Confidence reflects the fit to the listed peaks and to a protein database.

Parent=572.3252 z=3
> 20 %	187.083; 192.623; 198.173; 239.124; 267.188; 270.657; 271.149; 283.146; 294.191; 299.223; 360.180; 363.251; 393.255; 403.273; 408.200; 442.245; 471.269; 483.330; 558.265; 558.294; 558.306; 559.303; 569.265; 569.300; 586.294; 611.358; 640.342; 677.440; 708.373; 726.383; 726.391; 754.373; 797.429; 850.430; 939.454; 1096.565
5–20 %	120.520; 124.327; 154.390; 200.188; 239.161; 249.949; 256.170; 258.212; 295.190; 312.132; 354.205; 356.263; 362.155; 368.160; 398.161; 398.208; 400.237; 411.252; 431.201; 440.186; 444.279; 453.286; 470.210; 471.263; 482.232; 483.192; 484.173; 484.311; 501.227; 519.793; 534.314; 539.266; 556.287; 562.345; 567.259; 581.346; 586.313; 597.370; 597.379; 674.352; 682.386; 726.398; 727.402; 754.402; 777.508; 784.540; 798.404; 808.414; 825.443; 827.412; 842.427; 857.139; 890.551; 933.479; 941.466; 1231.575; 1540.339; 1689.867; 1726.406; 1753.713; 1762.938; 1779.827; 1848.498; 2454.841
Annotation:
  393.255 y3 +VFK
  677.440 y6 +GVK
  890.551 y8 +NV
  442.245 b4
  586.294 b6 +GS
  754.373 b8 +PA
  939.454 b10 +AN
  482.232 b5-NH3
  569.265 b6-NH3
  808.414 b9-NH3
  539.266 b12-H2O^2
  558.306 a6
  726.391 a8
Top candidate: DAVRGSPAANVGVKVFK
Certainty: moderate

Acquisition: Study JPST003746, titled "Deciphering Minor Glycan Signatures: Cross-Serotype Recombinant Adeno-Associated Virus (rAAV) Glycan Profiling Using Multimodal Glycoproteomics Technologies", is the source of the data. Experimental condition: organism: adeno-associated virus (recombinant vector); strain: AAV serotype 5; material: purified recombinant AAV vector preparation. For digestion, Asp-N was used. Instrument = timsTOF fleX MALDI-2.